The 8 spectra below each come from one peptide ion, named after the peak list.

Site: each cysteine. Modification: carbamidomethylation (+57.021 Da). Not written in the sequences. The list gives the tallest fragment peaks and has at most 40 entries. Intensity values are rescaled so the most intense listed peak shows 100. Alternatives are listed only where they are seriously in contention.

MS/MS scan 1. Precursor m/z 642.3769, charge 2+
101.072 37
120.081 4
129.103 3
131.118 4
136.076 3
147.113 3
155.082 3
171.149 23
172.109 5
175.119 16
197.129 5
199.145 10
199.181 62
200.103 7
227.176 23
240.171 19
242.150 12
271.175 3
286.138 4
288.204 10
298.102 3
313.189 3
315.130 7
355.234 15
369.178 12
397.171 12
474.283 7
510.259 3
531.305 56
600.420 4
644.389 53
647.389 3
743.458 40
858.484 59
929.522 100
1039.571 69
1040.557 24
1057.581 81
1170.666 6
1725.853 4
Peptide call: LLQADVLGWLR
Confidence: confident
Calculated monoisotopic mass: 1282.7398 Da
Backbone bonds with an ion: 10 of 10
Observed mass: 1282.739 Da
Annotation:
101.072 37 imm. Q
120.081 4 none
129.103 3 none
131.118 4 none
136.076 3 none
147.113 3 none
155.082 3 none
171.149 23 none
172.109 5 internal QA-CO
175.119 16 y(1)
197.129 5 none
199.145 10 none
199.181 62 a(2)
200.103 7 internal QA
227.176 23 b(2)
240.171 19 none
242.150 12 internal LQ
271.175 3 y(2)-NH3
286.138 4 internal ADV
288.204 10 y(2)
298.102 3 none
313.189 3 internal LQA
315.130 7 internal QAD
355.234 15 b(3)
369.178 12 none
397.171 12 none
474.283 7 y(3)
510.259 3 none
531.305 56 y(4)
600.420 4 none
644.389 53 y(5)
647.389 3 none
743.458 40 y(6)
858.484 59 y(7)
929.522 100 y(8)
1039.571 69 y(9)-H2O
1040.557 24 y(9)-NH3
1057.581 81 y(9)
1170.666 6 y(10)
1725.853 4 none

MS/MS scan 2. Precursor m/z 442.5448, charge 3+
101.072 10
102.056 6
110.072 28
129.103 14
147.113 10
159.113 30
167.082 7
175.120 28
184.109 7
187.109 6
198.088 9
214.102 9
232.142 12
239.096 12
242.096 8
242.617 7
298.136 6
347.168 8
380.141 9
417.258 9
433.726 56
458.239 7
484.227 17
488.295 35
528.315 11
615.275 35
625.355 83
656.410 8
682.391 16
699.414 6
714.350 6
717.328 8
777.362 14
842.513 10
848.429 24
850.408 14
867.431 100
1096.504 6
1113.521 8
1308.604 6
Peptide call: VRDEDVQHDGR
Confidence: confident
Calculated monoisotopic mass: 1324.6120 Da
Backbone bonds with an ion: 6 of 10
Organism: Enterobacter cloacae
Observed mass: 1324.613 Da
Annotation:
101.072 10 imm. Q
102.056 6 imm. E
110.072 28 imm. H
129.103 14 none
147.113 10 none
159.113 30 none
167.082 7 none
175.120 28 y(1)
184.109 7 none
187.109 6 none
198.088 9 none
214.102 9 none
232.142 12 y(2)
239.096 12 none
242.096 8 none
242.617 7 y(4)++
298.136 6 y(5)-NH3++
347.168 8 y(3)
380.141 9 none
417.258 9 none
433.726 56 none
458.239 7 none
484.227 17 y(4)
488.295 35 none
528.315 11 none
615.275 35 b(5)
625.355 83 none
656.410 8 none
682.391 16 none
699.414 6 none
714.350 6 b(6)
717.328 8 none
777.362 14 none
842.513 10 none
848.429 24 none
850.408 14 none
867.431 100 none
1096.504 6 none
1113.521 8 none
1308.604 6 none

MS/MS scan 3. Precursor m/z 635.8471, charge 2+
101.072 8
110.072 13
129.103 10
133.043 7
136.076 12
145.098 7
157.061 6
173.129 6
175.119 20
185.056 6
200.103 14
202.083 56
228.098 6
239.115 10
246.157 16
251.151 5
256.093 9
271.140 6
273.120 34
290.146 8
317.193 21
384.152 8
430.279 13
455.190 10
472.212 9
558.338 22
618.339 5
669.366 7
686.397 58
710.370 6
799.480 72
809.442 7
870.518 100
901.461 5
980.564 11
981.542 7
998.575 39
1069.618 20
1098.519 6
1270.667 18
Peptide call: SNAQALQQLAAR
Confidence: confident
Calculated monoisotopic mass: 1269.6789 Da
Backbone bonds with an ion: 10 of 11
Observed mass: 1269.680 Da
Annotation:
101.072 8 imm. Q
110.072 13 none
129.103 10 none
133.043 7 none
136.076 12 none
145.098 7 none
157.061 6 none
173.129 6 none
175.119 20 y(1)
185.056 6 b(2)-NH3
200.103 14 internal AQ
202.083 56 b(2)
228.098 6 none
239.115 10 none
246.157 16 y(2)
251.151 5 none
256.093 9 b(3)-NH3
271.140 6 internal AQA
273.120 34 b(3)
290.146 8 none
317.193 21 y(3)
384.152 8 b(4)-NH3
430.279 13 y(4)
455.190 10 b(5)-NH3
472.212 9 b(5)
558.338 22 y(5)
618.339 5 none
669.366 7 y(6)-NH3
686.397 58 y(6)
710.370 6 none
799.480 72 y(7)
809.442 7 none
870.518 100 y(8)
901.461 5 none
980.564 11 none
981.542 7 y(9)-NH3
998.575 39 y(9)
1069.618 20 y(10)
1098.519 6 none
1270.667 18 none

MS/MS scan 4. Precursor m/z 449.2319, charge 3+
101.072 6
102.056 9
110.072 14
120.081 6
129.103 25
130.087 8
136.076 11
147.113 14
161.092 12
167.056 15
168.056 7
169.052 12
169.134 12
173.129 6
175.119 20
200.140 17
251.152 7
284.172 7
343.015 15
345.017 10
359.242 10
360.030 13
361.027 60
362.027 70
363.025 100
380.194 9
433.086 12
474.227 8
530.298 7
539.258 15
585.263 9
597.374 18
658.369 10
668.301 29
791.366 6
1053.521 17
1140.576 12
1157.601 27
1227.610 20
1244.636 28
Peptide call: TSLRDENGNAIR
Confidence: fairly confident
Calculated monoisotopic mass: 1344.6746 Da
Backbone bonds with an ion: 5 of 11
Observed mass: 1344.674 Da
Annotation:
101.072 6 none
102.056 9 imm. E
110.072 14 none
120.081 6 none
129.103 25 none
130.087 8 none
136.076 11 none
147.113 14 none
161.092 12 a(2)
167.056 15 none
168.056 7 none
169.052 12 none
169.134 12 none
173.129 6 none
175.119 20 y(1)
200.140 17 none
251.152 7 none
284.172 7 none
343.015 15 none
345.017 10 none
359.242 10 y(3)
360.030 13 none
361.027 60 none
362.027 70 none
363.025 100 none
380.194 9 none
433.086 12 none
474.227 8 none
530.298 7 y(5)
539.258 15 none
585.263 9 none
597.374 18 none
658.369 10 none
668.301 29 none
791.366 6 none
1053.521 17 none
1140.576 12 y(10)-NH3
1157.601 27 y(10)
1227.610 20 y(11)-NH3
1244.636 28 y(11)

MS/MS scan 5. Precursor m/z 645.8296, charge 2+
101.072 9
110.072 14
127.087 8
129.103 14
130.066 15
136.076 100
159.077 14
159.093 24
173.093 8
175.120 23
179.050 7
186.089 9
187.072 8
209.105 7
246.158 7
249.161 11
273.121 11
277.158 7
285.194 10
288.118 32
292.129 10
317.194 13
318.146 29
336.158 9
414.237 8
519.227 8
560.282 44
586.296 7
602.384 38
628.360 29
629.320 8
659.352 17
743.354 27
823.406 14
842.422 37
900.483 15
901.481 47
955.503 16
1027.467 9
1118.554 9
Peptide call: ATYIVVHDGMGK
Confidence: fairly confident
Calculated monoisotopic mass: 1289.6438 Da
Backbone bonds with an ion: 4 of 11
Observed mass: 1289.645 Da
Annotation:
101.072 9 none
110.072 14 imm. H
127.087 8 none
129.103 14 y(1)-H2O
130.066 15 none
136.076 100 imm. Y
159.077 14 none
159.093 24 none
173.093 8 b(2)
175.120 23 none
179.050 7 none
186.089 9 none
187.072 8 none
209.105 7 none
246.158 7 none
249.161 11 none
273.121 11 none
277.158 7 none
285.194 10 none
288.118 32 none
292.129 10 none
317.194 13 none
318.146 29 b(3)-H2O
336.158 9 b(3)
414.237 8 none
519.227 8 none
560.282 44 none
586.296 7 none
602.384 38 none
628.360 29 none
629.320 8 none
659.352 17 none
743.354 27 y(7)
823.406 14 none
842.422 37 y(8)
900.483 15 none
901.481 47 none
955.503 16 y(9)
1027.467 9 none
1118.554 9 none

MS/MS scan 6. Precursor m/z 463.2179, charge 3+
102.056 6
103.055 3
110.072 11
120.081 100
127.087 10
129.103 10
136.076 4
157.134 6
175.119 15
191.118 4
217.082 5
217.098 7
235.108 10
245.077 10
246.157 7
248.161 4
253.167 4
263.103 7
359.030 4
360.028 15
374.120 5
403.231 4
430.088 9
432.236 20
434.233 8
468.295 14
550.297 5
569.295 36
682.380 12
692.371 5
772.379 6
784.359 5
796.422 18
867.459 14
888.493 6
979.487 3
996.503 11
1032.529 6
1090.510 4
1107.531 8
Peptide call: FDEEANIHWAR
Confidence: confident
Calculated monoisotopic mass: 1386.6317 Da
Backbone bonds with an ion: 9 of 10
Observed mass: 1386.632 Da
Annotation:
102.056 6 imm. E
103.055 3 none
110.072 11 imm. H
120.081 100 imm. F
127.087 10 none
129.103 10 none
136.076 4 none
157.134 6 none
175.119 15 y(1)
191.118 4 none
217.082 5 internal DE-CO
217.098 7 none
235.108 10 a(2)
245.077 10 internal DE
246.157 7 y(2)
248.161 4 none
253.167 4 none
263.103 7 b(2)
359.030 4 none
360.028 15 none
374.120 5 internal DEE
403.231 4 none
430.088 9 none
432.236 20 y(3)
434.233 8 y(7)++
468.295 14 none
550.297 5 none
569.295 36 y(4)
682.380 12 y(5)
692.371 5 none
772.379 6 none
784.359 5 none
796.422 18 y(6)
867.459 14 y(7)
888.493 6 none
979.487 3 none
996.503 11 y(8)
1032.529 6 none
1090.510 4 none
1107.531 8 y(9)-H2O

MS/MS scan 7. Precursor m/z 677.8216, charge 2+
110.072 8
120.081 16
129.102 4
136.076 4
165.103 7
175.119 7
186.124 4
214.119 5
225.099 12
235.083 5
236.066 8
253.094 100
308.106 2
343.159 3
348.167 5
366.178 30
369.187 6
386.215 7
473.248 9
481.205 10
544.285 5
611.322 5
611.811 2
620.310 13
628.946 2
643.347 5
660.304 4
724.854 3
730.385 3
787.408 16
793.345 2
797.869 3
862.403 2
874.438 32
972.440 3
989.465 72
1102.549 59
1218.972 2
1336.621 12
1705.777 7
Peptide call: DHLDSGSVASPNR
Confidence: confident
Calculated monoisotopic mass: 1353.6273 Da
Backbone bonds with an ion: 11 of 12
Observed mass: 1353.629 Da
Annotation:
110.072 8 imm. H
120.081 16 none
129.102 4 none
136.076 4 none
165.103 7 none
175.119 7 y(1)
186.124 4 none
214.119 5 none
225.099 12 a(2)
235.083 5 b(2)-H2O
236.066 8 none
253.094 100 b(2)
308.106 2 none
343.159 3 none
348.167 5 b(3)-H2O
366.178 30 b(3)
369.187 6 y(3)-NH3
386.215 7 y(3)
473.248 9 y(4)
481.205 10 b(4)
544.285 5 y(5)
611.322 5 none
611.811 2 none
620.310 13 y(12)++
628.946 2 none
643.347 5 y(6)
660.304 4 none
724.854 3 none
730.385 3 y(7)
787.408 16 y(8)
793.345 2 b(8)-H2O
797.869 3 none
862.403 2 none
874.438 32 y(9)
972.440 3 y(10)-NH3
989.465 72 y(10)
1102.549 59 y(11)
1218.972 2 none
1336.621 12 none
1705.777 7 none

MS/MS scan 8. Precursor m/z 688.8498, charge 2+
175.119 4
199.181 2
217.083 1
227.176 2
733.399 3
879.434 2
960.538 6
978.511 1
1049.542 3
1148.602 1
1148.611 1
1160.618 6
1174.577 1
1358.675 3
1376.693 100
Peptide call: SEAEARPSNFIR
Confidence: fairly confident
Calculated monoisotopic mass: 1375.6844 Da
Backbone bonds with an ion: 4 of 11
Organism: Enterobacter cloacae
Observed mass: 1375.685 Da
Annotation:
175.119 4 y(1)
199.181 2 none
217.083 1 b(2)
227.176 2 none
733.399 3 y(6)
879.434 2 none
960.538 6 y(8)
978.511 1 none
1049.542 3 none
1148.602 1 none
1148.611 1 none
1160.618 6 y(10)
1174.577 1 none
1358.675 3 none
1376.693 100 p

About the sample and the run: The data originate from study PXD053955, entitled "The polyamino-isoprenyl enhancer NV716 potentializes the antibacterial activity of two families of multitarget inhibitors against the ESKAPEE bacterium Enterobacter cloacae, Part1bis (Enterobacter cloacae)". Organism(s): Enterobacter cloacae. The proteins were cleaved with trypsin. These spectra were measured on Q Exactive Plus. Note that fragments of known charge are reported as if singly charged.